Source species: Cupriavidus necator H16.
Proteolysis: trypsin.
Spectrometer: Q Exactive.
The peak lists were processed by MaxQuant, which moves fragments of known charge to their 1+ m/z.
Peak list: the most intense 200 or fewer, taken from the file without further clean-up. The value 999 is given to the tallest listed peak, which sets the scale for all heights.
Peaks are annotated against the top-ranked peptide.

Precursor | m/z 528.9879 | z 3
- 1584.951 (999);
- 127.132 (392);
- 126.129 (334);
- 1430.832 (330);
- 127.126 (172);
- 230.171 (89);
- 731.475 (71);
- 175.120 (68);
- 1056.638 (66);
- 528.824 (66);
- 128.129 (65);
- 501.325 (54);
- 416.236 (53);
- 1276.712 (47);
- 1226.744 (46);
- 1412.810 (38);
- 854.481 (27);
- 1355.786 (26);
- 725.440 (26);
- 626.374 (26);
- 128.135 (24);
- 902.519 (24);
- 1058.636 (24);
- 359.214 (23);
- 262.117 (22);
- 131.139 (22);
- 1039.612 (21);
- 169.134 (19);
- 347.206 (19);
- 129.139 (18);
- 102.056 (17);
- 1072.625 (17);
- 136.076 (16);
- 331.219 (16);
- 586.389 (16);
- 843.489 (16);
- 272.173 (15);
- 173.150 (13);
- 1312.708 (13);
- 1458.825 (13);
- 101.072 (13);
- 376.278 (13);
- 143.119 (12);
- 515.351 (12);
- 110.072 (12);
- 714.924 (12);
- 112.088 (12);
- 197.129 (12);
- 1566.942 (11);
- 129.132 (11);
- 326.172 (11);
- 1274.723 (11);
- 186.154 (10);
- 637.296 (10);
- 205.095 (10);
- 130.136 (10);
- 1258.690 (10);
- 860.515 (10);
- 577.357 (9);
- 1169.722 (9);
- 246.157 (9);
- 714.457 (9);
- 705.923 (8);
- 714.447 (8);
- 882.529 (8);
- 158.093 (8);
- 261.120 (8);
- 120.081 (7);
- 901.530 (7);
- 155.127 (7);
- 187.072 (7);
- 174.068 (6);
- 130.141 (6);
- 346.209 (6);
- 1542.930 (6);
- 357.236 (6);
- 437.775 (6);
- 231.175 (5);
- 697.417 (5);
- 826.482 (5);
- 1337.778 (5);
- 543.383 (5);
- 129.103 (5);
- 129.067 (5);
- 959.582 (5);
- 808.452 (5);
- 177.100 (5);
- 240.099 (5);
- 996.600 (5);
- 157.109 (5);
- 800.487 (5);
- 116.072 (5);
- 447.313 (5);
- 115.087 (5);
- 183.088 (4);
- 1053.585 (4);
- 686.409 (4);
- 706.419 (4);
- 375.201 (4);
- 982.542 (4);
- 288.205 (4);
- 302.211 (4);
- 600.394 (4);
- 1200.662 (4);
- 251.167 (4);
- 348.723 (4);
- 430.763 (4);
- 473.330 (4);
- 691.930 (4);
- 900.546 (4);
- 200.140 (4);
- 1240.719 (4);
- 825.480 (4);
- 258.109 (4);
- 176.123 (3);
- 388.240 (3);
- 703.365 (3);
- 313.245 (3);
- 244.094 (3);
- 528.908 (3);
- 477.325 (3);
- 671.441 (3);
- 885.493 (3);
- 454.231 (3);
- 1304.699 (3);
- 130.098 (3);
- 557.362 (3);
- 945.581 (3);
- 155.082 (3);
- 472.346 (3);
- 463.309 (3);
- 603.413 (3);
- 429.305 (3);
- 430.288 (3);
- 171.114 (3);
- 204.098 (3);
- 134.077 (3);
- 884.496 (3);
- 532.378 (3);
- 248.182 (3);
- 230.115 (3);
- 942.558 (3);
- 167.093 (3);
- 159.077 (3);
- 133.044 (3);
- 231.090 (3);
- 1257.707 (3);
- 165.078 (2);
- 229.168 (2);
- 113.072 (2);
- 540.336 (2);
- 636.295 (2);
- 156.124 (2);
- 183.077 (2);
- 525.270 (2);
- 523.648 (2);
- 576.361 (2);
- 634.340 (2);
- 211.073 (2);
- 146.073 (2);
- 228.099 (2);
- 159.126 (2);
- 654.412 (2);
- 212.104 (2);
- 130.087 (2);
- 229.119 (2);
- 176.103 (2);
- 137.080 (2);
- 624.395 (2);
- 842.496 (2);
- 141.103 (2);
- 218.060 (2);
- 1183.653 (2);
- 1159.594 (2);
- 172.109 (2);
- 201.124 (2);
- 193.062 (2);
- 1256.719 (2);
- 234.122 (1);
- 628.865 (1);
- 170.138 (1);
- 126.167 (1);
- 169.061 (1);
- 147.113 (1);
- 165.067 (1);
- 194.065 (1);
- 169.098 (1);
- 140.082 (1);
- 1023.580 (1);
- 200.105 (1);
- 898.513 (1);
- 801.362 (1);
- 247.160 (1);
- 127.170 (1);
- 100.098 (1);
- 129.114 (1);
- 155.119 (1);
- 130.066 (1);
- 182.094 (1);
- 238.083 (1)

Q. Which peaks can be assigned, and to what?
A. y1 175.120, y2 532.378, y3 603.413, y3²⁺ 302.211, y4 731.475, y5 860.515, y5²⁺ 430.763, y6 959.582, y7 1056.638, y8 1169.722, y9 1226.744, b1 359.214, b2 416.236, b4 626.374, b5 725.440, b6 854.481, b7 982.542, b8 1053.585, b9²⁺ 705.923, y1-H2O 157.109, y1-NH3 158.093, y2-NH3 515.351, y3-NH3 586.389, y4-NH3 714.447, y5-NH3 843.489, y6-NH3 942.558, y7-NH3 1039.612, y8-H2O²⁺ 576.361, b9-NH3²⁺ 697.417, a1 331.219, a2 388.240, a3 501.325, precursor 1584.951, PVE internal 326.172, PVEQ internal 454.231, PVEQA internal 525.270, QAK[TMT6plex] internal 557.362, EQAK[TMT6plex] internal 686.409, PVEQAK[TMT6plex] internal 882.529, imm. Q 101.072, imm. E 102.056, imm. R-NH3 112.088, imm. R 129.114, whole tag 230.171, reporter ion 126.129, reporter ion 127.126, reporter ion 127.132, reporter ion 128.129, reporter ion 128.135, reporter ion 129.132, reporter ion 129.139, reporter ion 130.136, reporter ion 130.141, reporter ion 131.139, y1 13C 176.123, whole tag 13C 231.175, b9²⁺ 13C 706.419

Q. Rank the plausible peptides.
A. [TMT6plex]-EGIPVEQAK[TMT6plex]R
Chance of being right: 0.99
Not ruled out: none close

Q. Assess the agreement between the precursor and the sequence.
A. Computed m/z 528.9873, giving +1.1 ppm error.